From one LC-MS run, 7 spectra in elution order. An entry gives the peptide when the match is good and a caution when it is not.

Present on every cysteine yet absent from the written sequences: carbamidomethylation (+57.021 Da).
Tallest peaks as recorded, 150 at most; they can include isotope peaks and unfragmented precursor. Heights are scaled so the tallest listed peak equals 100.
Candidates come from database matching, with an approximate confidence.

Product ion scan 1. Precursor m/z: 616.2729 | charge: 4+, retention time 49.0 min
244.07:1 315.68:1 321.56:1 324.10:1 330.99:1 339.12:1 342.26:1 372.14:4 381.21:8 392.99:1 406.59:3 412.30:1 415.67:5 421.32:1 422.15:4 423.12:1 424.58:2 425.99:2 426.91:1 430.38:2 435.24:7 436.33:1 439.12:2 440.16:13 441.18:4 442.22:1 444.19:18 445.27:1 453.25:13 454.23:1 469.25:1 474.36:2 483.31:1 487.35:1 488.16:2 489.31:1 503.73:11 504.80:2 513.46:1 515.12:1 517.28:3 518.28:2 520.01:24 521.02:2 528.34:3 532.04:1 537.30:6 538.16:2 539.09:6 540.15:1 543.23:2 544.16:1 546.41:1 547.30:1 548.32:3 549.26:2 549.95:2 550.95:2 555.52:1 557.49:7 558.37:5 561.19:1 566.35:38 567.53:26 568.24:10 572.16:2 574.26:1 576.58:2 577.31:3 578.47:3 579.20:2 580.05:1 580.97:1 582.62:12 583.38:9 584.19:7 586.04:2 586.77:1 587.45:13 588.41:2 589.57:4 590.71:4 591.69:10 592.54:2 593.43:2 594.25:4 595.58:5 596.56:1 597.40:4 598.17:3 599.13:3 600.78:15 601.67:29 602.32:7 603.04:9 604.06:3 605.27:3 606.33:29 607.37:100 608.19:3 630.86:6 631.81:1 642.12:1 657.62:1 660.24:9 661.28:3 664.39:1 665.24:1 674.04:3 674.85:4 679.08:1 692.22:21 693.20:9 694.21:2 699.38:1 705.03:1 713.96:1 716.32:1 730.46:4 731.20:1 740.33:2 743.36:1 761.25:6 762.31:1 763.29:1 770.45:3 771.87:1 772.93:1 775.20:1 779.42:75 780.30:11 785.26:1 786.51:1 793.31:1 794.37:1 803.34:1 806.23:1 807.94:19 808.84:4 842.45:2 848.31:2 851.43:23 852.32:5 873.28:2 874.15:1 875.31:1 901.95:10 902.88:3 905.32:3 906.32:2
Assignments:
  381.21 b7^2
  440.16 y8-H3PO4^2
  453.25 b9^2
  520.01 y14^3
  528.34 y5-H3PO4
  568.24 y16^3
  601.67 b12^2 or y17^3
  660.24 b6
  661.28 b6 M+1
  761.25 b7
  762.31 b7 M+1
  779.42 y14^2
  807.94 y15^2
  851.43 y16^2
  901.95 y17^2
  905.32 b9
  906.32 b9 M+1
What it could be: {"DKTESVTSGPLSPEGS[+79.9663]PSKS[+79.9663]PSK": "35%", "DKTESVTSGPLS[+79.9663]PEGS[+79.9663]PSKSPSK": "25%", "DKTESVTSGPLSPEGS[+79.9663]PS[+79.9663]KSPSK": "10%", "DKTESVTSGPLS[+79.9663]PEGSPSKS[+79.9663]PSK": "5%", "something else": "25%"}
Too few site-determining ions to place the modification firmly.

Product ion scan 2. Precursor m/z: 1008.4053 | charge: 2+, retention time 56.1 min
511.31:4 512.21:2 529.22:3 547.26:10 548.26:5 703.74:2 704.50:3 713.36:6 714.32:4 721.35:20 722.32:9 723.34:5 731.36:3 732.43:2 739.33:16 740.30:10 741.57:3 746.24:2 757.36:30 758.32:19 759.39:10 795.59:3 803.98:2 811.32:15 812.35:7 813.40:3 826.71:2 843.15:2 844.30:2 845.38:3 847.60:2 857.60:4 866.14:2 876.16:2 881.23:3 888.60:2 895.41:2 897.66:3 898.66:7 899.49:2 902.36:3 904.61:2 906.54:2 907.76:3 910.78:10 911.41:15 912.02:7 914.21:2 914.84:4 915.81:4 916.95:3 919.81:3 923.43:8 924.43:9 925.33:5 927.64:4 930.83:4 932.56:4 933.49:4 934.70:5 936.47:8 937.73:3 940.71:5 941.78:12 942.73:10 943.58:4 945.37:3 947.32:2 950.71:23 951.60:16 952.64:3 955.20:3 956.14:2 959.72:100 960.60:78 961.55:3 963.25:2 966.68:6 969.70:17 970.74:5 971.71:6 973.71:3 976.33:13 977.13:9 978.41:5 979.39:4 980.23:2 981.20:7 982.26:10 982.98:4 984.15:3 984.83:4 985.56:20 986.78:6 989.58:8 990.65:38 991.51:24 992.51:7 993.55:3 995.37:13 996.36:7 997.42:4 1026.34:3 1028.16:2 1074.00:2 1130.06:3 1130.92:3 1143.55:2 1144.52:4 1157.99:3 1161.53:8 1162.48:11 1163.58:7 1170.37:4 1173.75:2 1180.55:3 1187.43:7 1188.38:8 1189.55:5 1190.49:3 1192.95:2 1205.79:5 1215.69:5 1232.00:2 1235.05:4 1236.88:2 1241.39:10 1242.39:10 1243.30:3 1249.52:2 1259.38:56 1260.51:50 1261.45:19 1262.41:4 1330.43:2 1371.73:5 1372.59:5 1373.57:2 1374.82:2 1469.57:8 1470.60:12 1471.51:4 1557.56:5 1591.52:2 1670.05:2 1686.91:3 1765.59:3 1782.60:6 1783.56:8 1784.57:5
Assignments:
  547.26 b6 or y5
  713.36 y7-H3PO4
  739.33 b8-H2O
  740.30 b8-H2O M+1
  757.36 b8
  758.32 b8 M+1
  811.32 y7
  812.35 y7 M+1
  923.43 b10-H3PO4
  959.72 p-H3PO4^2
  978.41 y9-NH3
  979.39 y9-NH3 M+1
  995.37 y9
  996.36 y9 M+1
  1161.53 y11-H3PO4
  1162.48 y10
  1163.58 y10 M+1
  1187.43 b12-H2O
  1241.39 y11-H2O
  1242.39 y11-NH3
  1243.30 y11-NH3 M+1
  1259.38 y11
  1260.51 y11 M+1
  1372.59 y12
  1373.57 y12 M+1
  1782.60 b17
  1783.56 b17 M+1
What it could be: {"MGPSSSPIPS[+79.9663]PSPS[+79.9663]PTDSK": "35%", "MGPSSSPIPSPS[+79.9663]PS[+79.9663]PTDSK": "35%", "MGPSSSPIPS[+79.9663]PSPSPTDS[+79.9663]K": "5%", "MGPSSSPIPSPS[+79.9663]PSPTDS[+79.9663]K": "5%", "something else": "20%"}
Too few site-determining ions to place the modification firmly.

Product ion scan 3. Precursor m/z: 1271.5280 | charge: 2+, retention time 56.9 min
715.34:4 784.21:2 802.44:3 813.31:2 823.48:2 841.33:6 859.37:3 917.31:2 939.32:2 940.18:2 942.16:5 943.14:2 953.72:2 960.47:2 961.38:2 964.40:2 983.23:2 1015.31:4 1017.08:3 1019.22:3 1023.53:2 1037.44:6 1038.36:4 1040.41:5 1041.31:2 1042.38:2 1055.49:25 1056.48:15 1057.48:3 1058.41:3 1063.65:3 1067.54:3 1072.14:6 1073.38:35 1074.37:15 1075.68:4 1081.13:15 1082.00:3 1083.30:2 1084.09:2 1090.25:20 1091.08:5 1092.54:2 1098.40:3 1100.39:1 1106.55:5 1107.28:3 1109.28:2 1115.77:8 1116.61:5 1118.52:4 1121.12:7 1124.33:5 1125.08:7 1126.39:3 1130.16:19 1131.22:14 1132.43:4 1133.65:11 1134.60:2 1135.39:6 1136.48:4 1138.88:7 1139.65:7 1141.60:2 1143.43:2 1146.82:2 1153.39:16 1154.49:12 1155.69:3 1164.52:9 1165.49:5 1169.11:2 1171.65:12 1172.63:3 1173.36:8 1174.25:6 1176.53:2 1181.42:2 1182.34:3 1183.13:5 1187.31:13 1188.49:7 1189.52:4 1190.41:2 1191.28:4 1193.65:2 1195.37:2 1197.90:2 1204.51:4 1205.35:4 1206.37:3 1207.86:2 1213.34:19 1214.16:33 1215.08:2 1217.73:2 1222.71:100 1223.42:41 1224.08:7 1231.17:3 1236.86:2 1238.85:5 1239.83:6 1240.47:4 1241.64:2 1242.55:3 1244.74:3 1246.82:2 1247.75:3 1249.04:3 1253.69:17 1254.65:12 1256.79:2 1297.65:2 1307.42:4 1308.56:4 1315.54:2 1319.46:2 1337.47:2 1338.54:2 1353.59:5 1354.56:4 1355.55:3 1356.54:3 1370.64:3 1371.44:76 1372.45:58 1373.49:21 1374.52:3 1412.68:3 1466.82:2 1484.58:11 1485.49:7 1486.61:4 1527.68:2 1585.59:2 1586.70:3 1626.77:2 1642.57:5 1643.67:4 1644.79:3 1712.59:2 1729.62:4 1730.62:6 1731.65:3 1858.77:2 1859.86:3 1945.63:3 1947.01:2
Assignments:
  715.34 b7-H3PO4
  802.44 b8-H3PO4
  859.37 b9-H3PO4
  939.32 b9-H2O
  940.18 b9-NH3
  960.47 b10-H3PO4
  1015.31 y9-H2O
  1073.38 b11-H3PO4
  1074.37 b11-H3PO4 M+1
  1090.25 b22-H3PO4^2
  1130.16 y10
  1131.22 y10 M+1
  1133.65 b23-H3PO4^2
  1153.39 b11-H2O
  1164.52 y22^2
  1187.31 y11
  1188.49 y11 M+1
  1222.71 p-H3PO4^2
  1337.47 b13-H2O
  1371.44 y13
  1372.45 y13 M+1
  1484.58 y14
  1485.49 y14 M+1
  1642.57 y16
  1643.67 y16 M+1
  1729.62 y17
  1945.63 y19
What it could be: {"TLSQS[+79.9663]SESGTLPSGPPGHTM[+15.9949]EVSC": "35%", "TLSQSS[+79.9663]ESGTLPSGPPGHTM[+15.9949]EVSC": "30%", "TLS[+79.9663]QSSESGTLPSGPPGHTM[+15.9949]EVSC": "15%", "T[+79.9663]LSQSSESGTLPSGPPGHTM[+15.9949]EVSC": "10%"}
Too few site-determining ions to place the modification firmly.

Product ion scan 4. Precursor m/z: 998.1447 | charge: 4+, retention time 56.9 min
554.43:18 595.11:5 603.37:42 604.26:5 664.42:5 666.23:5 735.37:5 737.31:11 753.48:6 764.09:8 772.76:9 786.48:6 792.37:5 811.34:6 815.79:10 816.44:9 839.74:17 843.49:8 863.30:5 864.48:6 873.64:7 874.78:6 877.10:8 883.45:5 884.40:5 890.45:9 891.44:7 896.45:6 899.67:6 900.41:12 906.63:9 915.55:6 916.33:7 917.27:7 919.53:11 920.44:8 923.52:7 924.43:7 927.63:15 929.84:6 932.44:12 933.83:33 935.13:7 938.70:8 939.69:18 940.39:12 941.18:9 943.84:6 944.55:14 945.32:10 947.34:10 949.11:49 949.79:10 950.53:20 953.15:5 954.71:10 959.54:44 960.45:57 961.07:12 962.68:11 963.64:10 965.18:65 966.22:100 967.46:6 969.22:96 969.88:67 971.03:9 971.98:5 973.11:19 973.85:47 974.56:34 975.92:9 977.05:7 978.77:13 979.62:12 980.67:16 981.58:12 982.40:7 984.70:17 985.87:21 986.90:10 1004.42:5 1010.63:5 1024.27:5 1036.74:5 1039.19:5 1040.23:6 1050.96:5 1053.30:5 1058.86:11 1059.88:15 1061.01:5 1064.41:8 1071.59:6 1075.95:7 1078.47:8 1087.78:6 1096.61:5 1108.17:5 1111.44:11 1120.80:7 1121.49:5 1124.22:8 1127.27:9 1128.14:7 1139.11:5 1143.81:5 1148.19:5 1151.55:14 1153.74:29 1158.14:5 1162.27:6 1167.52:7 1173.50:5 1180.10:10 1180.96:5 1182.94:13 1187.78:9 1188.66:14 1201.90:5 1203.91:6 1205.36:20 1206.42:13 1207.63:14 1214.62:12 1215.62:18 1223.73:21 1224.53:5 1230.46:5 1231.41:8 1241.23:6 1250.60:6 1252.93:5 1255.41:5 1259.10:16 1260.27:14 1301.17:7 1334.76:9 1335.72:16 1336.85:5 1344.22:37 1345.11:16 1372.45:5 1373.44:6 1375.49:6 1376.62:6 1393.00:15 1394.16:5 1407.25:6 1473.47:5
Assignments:
  603.37 y11^2
  940.39 y8
  973.85 p-H3PO4^4
  1124.22 b20^2
  1205.36 y11
  1206.42 y11 M+1
  1223.73 b23^2
  1259.10 y23^2 or b24^2
  1344.22 b26-H3PO4^2
  1372.45 y12
  1375.49 y13-H3PO4
  1376.62 y13-H3PO4 M+1
  1393.00 b26^2 or b27-H3PO4^2
What it could be: {"EAQGQEGEEAEEGEEKEEEEGAAATS[+79.9663]PPAEEAAS[+79.9663]PEK": "80%", "EAQGQEGEEAEEGEEKEEEEGAAAT[+79.9663]SPPAEEAAS[+79.9663]PEK": "10%"}
Too few site-determining ions to place the modification firmly.

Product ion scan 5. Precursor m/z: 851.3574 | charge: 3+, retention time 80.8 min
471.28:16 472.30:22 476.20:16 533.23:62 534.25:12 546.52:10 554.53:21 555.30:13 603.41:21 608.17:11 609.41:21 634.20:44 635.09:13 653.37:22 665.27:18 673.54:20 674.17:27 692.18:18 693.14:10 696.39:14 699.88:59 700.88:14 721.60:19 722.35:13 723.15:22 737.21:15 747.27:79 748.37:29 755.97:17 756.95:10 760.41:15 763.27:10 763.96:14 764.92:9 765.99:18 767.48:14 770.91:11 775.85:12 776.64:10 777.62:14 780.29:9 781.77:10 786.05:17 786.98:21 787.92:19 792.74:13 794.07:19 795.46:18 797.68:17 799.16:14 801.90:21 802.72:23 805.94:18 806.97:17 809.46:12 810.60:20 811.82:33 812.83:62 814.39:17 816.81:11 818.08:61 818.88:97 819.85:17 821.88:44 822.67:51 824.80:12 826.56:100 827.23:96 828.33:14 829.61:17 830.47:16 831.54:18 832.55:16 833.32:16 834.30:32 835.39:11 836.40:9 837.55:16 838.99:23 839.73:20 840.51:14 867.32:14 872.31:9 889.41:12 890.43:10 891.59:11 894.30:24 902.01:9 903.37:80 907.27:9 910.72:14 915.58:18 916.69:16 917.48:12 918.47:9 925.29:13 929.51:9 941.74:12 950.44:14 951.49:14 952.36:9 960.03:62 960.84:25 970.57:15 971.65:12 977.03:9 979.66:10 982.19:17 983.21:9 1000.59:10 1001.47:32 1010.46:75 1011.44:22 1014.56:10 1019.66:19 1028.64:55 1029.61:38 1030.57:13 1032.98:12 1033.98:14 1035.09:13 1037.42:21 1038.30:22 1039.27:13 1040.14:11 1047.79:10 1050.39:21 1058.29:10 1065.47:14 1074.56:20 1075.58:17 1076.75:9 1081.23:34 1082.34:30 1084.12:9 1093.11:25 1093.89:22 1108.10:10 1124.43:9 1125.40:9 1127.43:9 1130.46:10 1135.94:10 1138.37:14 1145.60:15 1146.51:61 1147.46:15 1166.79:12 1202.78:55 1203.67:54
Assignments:
  476.20 y4
  533.23 y5
  534.25 y5 M+1
  608.17 b5
  634.20 y6
  635.09 y6 M+1
  723.15 b6
  747.27 y7
  748.37 y7 M+1
  780.29 b7
  818.88 p-H3PO4^3
  867.32 b8
  903.37 b16^2
  960.03 b17^2
  1001.47 b18-H2O^2
  1010.46 b18^2
  1074.56 b20^2
  1081.23 y20^2
  1145.60 y21^2
What it could be: {"YVEDTDGSS[+79.9663]PEDLM[+15.9949]AVLTGAEEK": "80%", "YVEDTDGS[+79.9663]SPEDLM[+15.9949]AVLTGAEEK": "5%"}
Too few site-determining ions to place the modification firmly.

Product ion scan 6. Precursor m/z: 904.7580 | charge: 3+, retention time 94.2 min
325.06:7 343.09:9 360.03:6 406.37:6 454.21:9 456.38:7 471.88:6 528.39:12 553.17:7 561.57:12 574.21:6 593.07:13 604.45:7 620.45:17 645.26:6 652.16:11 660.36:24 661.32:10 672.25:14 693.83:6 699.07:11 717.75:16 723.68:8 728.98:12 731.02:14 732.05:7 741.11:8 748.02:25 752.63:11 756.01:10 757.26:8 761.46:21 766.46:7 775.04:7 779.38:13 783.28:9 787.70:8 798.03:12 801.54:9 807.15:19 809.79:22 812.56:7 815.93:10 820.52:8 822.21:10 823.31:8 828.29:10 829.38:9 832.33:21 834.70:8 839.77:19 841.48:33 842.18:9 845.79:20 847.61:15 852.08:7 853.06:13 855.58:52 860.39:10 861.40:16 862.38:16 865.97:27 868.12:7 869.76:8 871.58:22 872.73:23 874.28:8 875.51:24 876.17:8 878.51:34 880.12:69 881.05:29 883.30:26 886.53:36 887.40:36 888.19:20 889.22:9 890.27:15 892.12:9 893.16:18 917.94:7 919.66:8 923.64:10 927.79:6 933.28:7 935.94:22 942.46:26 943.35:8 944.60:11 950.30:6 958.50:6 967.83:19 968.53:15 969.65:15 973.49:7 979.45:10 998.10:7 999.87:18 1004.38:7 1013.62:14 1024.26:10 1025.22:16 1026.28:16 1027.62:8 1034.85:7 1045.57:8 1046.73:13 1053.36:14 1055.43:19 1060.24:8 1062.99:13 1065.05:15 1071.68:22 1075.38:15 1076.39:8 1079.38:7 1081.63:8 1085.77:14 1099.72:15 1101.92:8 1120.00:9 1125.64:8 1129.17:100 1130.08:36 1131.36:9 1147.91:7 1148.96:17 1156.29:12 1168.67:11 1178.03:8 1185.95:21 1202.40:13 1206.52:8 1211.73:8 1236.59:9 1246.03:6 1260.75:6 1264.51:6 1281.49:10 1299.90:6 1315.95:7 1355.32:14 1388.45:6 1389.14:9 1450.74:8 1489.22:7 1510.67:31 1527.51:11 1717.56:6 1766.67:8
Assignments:
  343.09 b3
  456.38 b4
  471.88 y8^2
  528.39 y9^2
  660.36 y6
  661.32 y6 M+1
  723.68 y12^2
  756.01 b14^2
  761.46 b7-H2O
  775.04 y14-H3PO4^2
  779.38 b7
  841.48 y7
  878.51 b8
  917.94 y16^2
  942.46 y8
  943.35 y8 M+1
  967.83 y17^2
  979.45 b9
  1024.26 y18^2
  1055.43 y9
  1129.17 y20^2
  1185.95 y21^2
  1202.40 y10
  1510.67 b14
What it could be: {"ENVIPLLVTSNSDQFLTT[+79.9663]PDGDEK": "95%"}
Precursor error: -2.1 ppm | Bond coverage: 12 of 23 | Order not fixed by the main ion series: E1-V3, P5-L6, S10-S12, D13-Q14, P19-K24

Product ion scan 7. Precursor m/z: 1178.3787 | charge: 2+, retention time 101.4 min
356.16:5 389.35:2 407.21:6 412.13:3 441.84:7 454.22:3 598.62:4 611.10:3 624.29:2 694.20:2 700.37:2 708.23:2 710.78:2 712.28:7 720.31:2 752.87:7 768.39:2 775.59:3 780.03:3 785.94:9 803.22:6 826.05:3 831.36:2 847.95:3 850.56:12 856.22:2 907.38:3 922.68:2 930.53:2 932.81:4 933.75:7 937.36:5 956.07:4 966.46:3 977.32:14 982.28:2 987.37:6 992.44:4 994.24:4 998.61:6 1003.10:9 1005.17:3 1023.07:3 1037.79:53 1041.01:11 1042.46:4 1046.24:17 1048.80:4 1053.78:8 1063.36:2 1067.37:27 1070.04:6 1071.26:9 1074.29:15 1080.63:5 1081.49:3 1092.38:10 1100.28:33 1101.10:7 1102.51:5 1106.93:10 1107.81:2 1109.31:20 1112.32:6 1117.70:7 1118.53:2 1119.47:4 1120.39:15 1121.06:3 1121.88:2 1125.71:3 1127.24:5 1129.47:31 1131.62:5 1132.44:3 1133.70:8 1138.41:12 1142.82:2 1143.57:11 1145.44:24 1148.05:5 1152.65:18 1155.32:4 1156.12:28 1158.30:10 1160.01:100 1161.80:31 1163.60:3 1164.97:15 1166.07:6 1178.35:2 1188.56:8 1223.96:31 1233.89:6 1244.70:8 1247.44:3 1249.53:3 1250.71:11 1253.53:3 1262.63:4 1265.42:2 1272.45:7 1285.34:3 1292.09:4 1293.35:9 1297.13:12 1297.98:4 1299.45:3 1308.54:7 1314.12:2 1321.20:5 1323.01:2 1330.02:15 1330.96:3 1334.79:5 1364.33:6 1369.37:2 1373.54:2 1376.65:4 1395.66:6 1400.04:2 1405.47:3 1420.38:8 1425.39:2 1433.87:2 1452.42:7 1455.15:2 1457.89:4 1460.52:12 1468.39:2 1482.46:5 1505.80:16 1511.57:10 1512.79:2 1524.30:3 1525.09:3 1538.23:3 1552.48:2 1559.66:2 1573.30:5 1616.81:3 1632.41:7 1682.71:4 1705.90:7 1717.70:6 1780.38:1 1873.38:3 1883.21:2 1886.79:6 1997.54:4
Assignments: none made
What it could be: no reliable match

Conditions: Source organism: Mus musculus. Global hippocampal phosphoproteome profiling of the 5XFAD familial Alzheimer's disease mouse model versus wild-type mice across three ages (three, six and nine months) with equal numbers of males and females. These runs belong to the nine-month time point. Conditions of this sample: material: hippocampus; time: 9 months of age; extract: TiO2-enriched phosphopeptides. Proteolysis: trypsin. The instrument was LTQ Orbitrap Elite, and the fragmentation method was CID. Fragment masses are of low resolution, good to about 0.5 m/z.